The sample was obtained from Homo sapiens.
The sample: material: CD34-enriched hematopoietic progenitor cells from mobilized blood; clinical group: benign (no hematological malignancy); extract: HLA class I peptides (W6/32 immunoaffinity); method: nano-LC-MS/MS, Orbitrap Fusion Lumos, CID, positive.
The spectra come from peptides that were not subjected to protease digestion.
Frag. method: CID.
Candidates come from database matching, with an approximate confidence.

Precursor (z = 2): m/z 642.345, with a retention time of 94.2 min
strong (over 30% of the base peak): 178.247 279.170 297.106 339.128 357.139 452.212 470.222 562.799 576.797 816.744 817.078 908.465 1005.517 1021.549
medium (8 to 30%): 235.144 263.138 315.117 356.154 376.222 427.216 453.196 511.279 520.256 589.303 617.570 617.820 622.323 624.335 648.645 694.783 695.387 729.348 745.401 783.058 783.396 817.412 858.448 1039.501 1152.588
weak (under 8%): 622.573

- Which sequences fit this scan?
  VYIYRYFFL
How sure: secure, 99%

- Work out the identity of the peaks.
  235.144 [a2]; 263.138 [b2]; 279.170 [y2]; 376.222 [b3]; 511.279 [y7^2]; 576.797 [b8^2]; 589.303 [y4]; 695.387 [b5]; 745.401 [y5]; 858.448 [b6]; 908.465 [y6]; 1005.517 [b7]; 1021.549 [y7]; 1152.588 [b8]